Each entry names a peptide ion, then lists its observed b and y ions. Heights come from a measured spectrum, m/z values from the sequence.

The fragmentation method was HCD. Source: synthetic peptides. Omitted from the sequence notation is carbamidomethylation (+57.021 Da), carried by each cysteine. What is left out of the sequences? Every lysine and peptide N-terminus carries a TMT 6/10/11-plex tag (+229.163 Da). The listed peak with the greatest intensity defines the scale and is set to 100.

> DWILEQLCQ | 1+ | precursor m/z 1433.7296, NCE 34
[644.361, 100] [b3]  [531.276, 90] [b2]  [886.487, 71] [b5]  [757.445, 62] [b4]  [1014.546, 58] [b6]  [345.197, 53] [b1]  [1127.630, 18] [b7]  [307.107, 11] [y2]
[1287.661, 4] [b8]

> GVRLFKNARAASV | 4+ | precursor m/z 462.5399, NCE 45
[386.260, 100] [b2]  [271.684, 76] [b3 2+]  [287.192, 74] [b1]  [118.086, 65] [y1]  [205.118, 65] [y2]  [425.276, 62] [b7 3+]  [448.955, 54] [b8 3+]  [387.262, 41] [b6 3+]
[523.319, 29] [y8 2+]  [596.854, 24] [y9 2+]  [688.374, 22] [y7]  [672.929, 21] [b8 2+]  [574.331, 19] [y6]  [653.396, 18] [y10 2+]  [802.514, 18] [b5]  [503.294, 15] [y5]
[328.226, 10] [b4 2+]  [500.989, 6] [b9 3+]  [524.668, 6] [b10 3+]  [637.411, 6] [b7 2+]  [401.760, 4] [b5 2+]  [487.967, 4] [y11 3+]  [520.989, 4] [y12 3+]  [577.358, 4] [b12 3+]

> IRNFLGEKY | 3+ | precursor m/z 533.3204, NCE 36
[725.403, 100] [y4]  [539.339, 37] [y2]  [530.311, 20] [b7 2+]  [838.487, 20] [y5]  [1059.615, 14] [b7]  [668.382, 12] [y3]  [250.181, 11] [b2 2+]  [307.203, 10] [b3 2+]
[380.737, 8] [b4 2+]  [985.556, 8] [y6]  [182.081, 6] [y1]  [343.254, 6] [b1]  [437.279, 6] [b5 2+]  [873.551, 5] [b5]  [1099.599, 5] [y7]  [465.790, 4] [b6 2+]
[628.353, 4] [y8 2+]  [760.467, 4] [b4]  [930.572, 4] [b6]  [613.398, 2] [b3]

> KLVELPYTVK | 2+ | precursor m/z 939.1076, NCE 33
[836.508, 100] [y5]  [376.276, 95] [y1]  [1041.707, 85] [b5]  [928.623, 83] [b4]  [587.428, 54] [b1]  [576.392, 35] [y3]  [799.581, 35] [b3]  [949.592, 35] [y6]
[700.512, 34] [b2]  [475.344, 31] [y2]  [1078.635, 30] [y7]  [1290.787, 24] [y9]  [1177.703, 23] [y8]  [701.939, 16] [b8 2+]  [1501.939, 15] [b9]  [1301.823, 13] [b7]
[651.415, 10] [b7 2+]  [1402.871, 9] [b8]  [739.455, 8] [y4]  [751.473, 7] [b9 2+]  [521.357, 6] [b5 2+]

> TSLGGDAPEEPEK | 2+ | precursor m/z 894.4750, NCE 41
[760.404, 100] [b6]  [602.371, 87] [y3]  [376.276, 51] [y1]  [418.250, 47] [b2]  [331.218, 33] [b1]  [831.441, 22] [b7]  [957.509, 20] [y6]  [531.334, 19] [b3]
[588.355, 14] [b4]  [731.414, 12] [y4]  [1028.546, 10] [y7]  [645.377, 9] [b5]  [1057.536, 8] [b9]  [505.318, 7] [y2]  [1186.579, 6] [b10]  [860.456, 3] [y5]
[928.494, 3] [b8]  [1257.616, 2] [y10]  [1143.573, 1] [y8]

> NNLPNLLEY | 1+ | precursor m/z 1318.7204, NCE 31
[571.340, 100] [b3]  [458.256, 62] [b2]  [895.520, 44] [b6]  [782.436, 34] [b5]  [1137.646, 33] [b8]  [1008.604, 30] [b7]  [344.213, 12] [b1]  [651.335, 9] [y5]
[748.388, 7] [y6]  [668.393, 4] [b4]

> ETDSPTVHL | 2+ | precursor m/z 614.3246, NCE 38
[269.161, 100] [y2]  [860.420, 70] [b6]  [575.287, 67] [b3]  [662.319, 62] [b4]  [959.488, 43] [b7]  [359.213, 12] [b1]  [368.229, 6] [y3]  [460.260, 6] [b2]
[548.777, 6] [b8 2+]  [759.372, 5] [b5]  [653.362, 3] [y6]  [132.102, 2] [y1]  [469.277, 2] [y4]  [566.330, 2] [y5]

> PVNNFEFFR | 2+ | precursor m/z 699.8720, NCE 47
[175.119, 100] [y1]  [654.377, 79] [b4]  [426.291, 43] [b2]  [540.334, 42] [b3]  [469.256, 41] [y3]  [801.446, 21] [b5]  [322.187, 17] [y2]  [930.488, 16] [b6]
[745.367, 8] [y5]  [859.410, 8] [y6]  [973.453, 8] [y7]  [598.298, 7] [y4]  [327.223, 5] [b1]  [1072.521, 5] [y8]  [1077.557, 2] [b7]

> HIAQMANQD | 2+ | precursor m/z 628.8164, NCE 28
[340.208, 100] [b4 2+]  [679.409, 72] [b4]  [405.728, 64] [b5 2+]  [881.486, 63] [b6]  [498.268, 54] [b7 2+]  [562.298, 54] [b8 2+]  [810.449, 50] [b5]  [441.247, 49] [b6 2+]
[551.350, 45] [b3]  [262.103, 40] [y2]  [480.313, 37] [b2]  [995.529, 37] [b7]  [376.146, 31] [y3]  [367.229, 27] [b1]  [447.183, 9] [y4]  [578.224, 7] [y5]
[134.045, 2] [y1]  [706.282, 2] [y6]  [777.320, 1] [y7]

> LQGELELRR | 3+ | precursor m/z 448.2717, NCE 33
[343.719, 100] [y5 2+]  [222.656, 87] [y3 2+]  [657.377, 81] [b4]  [175.119, 56] [y1]  [584.848, 40] [b8 2+]  [528.334, 37] [b3]  [343.254, 23] [b1]  [899.504, 22] [b6]
[471.313, 19] [b2]  [500.780, 18] [y8 2+]  [770.461, 13] [b5]  [444.304, 10] [y3]  [287.177, 7] [y4 2+]  [573.347, 7] [y4]  [436.751, 5] [y7 2+]  [686.431, 5] [y5]
[331.220, 4] [y2]  [872.495, 3] [y7]  [1012.588, 3] [b7]  [408.240, 2] [y6 2+]

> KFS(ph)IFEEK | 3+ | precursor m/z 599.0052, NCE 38
[376.276, 100] [y1]  [505.318, 92] [y2]  [781.429, 86] [y4]  [634.361, 74] [y3]  [294.218, 67] [b1 2+]  [367.752, 56] [b2 2+]  [894.513, 29] [y5]  [587.428, 26] [b1]
[581.327, 7] [b5 2+]

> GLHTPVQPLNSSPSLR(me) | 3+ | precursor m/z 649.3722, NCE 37
[984.547, 100] [y9]  [319.695, 86] [b4 2+]  [638.382, 78] [b4]  [537.335, 71] [b3]  [417.755, 60] [b6 2+]  [774.410, 51] [y7]  [269.171, 48] [b3 2+]  [400.276, 47] [b2]
[481.785, 39] [b7 2+]  [486.303, 34] [y4]  [189.135, 31] [y1]  [660.367, 28] [y6]  [368.221, 24] [b5 2+]  [573.336, 19] [y5]  [887.495, 18] [y8]  [834.503, 15] [b6]
[492.777, 13] [y9 2+]  [1112.606, 12] [y10]  [962.562, 11] [b7]  [287.192, 9] [b1]  [530.311, 5] [b8 2+]  [302.219, 3] [y2]  [389.251, 3] [y3]  [1211.674, 3] [y11]
[1308.727, 3] [y12]  [735.435, 2] [b5]  [243.655, 1] [y4 2+]

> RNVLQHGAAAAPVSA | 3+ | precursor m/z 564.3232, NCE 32
[659.881, 100] [b11 2+]  [624.362, 43] [b10 2+]  [177.087, 22] [y2]  [588.844, 17] [b9 2+]  [757.941, 12] [b13 2+]  [553.325, 9] [b8 2+]  [708.407, 7] [b12 2+]  [373.208, 6] [y4]
[489.296, 2] [b6 2+]  [517.806, 2] [b7 2+]

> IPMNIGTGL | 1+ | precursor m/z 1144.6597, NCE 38
[343.254, 100] [b1]  [685.390, 26] [b4]  [571.348, 12] [b3]  [440.307, 9] [b2]  [798.474, 4] [b5]  [189.123, 3] [y2]  [802.413, 3] [y8]  [855.496, 3] [b6]
[290.171, 2] [y3]  [347.193, 2] [y4]  [460.277, 1] [y5]